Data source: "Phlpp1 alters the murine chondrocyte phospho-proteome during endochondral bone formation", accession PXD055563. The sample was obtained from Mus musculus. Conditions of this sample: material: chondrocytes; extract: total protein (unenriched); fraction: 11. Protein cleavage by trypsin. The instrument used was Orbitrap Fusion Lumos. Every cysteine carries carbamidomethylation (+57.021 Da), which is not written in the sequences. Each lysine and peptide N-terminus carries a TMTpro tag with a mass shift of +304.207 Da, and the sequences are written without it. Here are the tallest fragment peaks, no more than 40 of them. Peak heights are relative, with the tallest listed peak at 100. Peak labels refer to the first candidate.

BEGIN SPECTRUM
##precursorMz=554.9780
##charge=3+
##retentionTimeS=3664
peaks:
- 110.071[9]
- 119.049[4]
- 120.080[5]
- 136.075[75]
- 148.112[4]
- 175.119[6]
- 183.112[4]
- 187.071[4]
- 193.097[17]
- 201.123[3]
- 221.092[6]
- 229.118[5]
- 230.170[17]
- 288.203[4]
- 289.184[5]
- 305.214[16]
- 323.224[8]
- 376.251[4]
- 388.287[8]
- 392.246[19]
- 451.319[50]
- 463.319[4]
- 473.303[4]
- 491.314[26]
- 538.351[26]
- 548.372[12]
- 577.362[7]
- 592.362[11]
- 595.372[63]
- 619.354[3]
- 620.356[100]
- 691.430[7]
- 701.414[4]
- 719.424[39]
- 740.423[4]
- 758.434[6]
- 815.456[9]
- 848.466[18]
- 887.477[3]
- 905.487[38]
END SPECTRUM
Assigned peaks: 136.075 [Y immonium]; 187.071 [internal EG]; 193.097 [internal GY-CO]; 201.123 [internal VE-CO]; 221.092 [internal GY]; 229.118 [internal VE]; 289.184 [y3-H2O(2+)]; 305.214 [whole tag]; 392.246 [b1]; 451.319 [y1]; 463.319 [a2]; 473.303 [b2-H2O]; 491.314 [b2]; 538.351 [y2]; 577.362 [y3-H2O]; 592.362 [a3]; 595.372 [y3]; 620.356 [b3]; 691.430 [a4]; 701.414 [b4-H2O]; 719.424 [b4]; 740.423 [y4-H2O]; 758.434 [y4]; 815.456 [y5]; 848.466 [b5]; 887.477 [b6-H2O]; 905.487 [b6]
Potential peptides: {"SVEVEGYGSK": "confident"}
Modified residues: only the fixed ones; Precursor error: +0.0 ppm; Share of listed intensity explained: 87%; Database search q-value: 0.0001; Precursor neutral mass: 1661.912 Da; Residues the ladder does not order: none